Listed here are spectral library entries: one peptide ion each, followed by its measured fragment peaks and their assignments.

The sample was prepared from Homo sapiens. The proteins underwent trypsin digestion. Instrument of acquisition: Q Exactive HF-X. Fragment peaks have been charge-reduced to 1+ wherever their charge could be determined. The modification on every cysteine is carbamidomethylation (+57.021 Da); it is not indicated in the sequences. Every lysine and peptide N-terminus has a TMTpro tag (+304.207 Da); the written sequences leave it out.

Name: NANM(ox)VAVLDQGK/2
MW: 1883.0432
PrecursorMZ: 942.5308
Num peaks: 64
110.072 8
136.076 6
138.055 13
173.150 6
175.119 16
179.170 5
230.170 50
233.180 19
300.445 8
305.214 39 whole tag
323.225 15
376.252 7
388.290 19
391.262 7 a1
419.258 34 b1
420.242 7
451.320 81 y1
462.301 11 a2
490.296 24 b2
504.311 7
508.343 29 y2
566.348 21
576.345 15 a3
592.291 13
604.340 35 b3
618.395 6 y3-18
619.374 21 y3-17
636.401 50 y3
659.383 6
687.377 24 b4-64
730.415 15
732.434 21
747.441 9
751.375 18 b4
751.430 29 y4
758.450 6
786.445 28 b5-64
805.441 7
843.495 21
850.444 17 b5
857.483 45 b6-64
864.513 40 y5
921.480 8 b6
922.484 9 b6+i
925.504 8
934.521 9
956.551 16 b7-64
957.552 22
963.582 21 y6
1020.549 20 b7
1034.618 34 y7
1069.632 14 b8-64
1133.690 9 y8
1185.663 27
1216.725 8 y9-64
1249.662 13
1641.897 12
1647.909 12
1659.919 52
1663.932 62
1723.917 8
1727.933 14
1804.035 16
1821.058 100
Est. probability: 0.99

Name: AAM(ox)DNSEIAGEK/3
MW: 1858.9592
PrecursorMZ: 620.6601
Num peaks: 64
110.072 6
157.134 4
159.077 3
175.119 2
185.129 2
187.071 3
199.071 2
209.219 3
209.230 3
209.700 3
209.707 2
215.139 2
217.082 5
230.170 12
232.177 2
233.180 3
270.109 2
300.445 2
305.214 8 whole tag
309.183 3
322.689 2
323.225 5
331.694 3
348.257 2 a1
357.691 2
371.688 2
376.252 12 b1
382.200 3
385.135 2
388.288 5
406.199 2
447.290 7 b2
451.320 32 y1
456.723 3
464.317 2
470.720 4
522.270 2
547.353 25
562.353 6 y2-18
573.368 7
580.363 11 y2
637.385 47 y3
645.353 14 b4-64
660.262 2
662.382 3
688.396 32
708.422 43 y4
732.385 13
760.380 100
801.407 4
819.417 15
821.506 5 y5
829.402 68
847.413 66
930.450 9
948.460 16
958.444 32
976.455 60
1080.585 10
1085.601 19
1141.654 2
1240.721 17
1705.075 3
1860.193 3
Est. probability: 0.99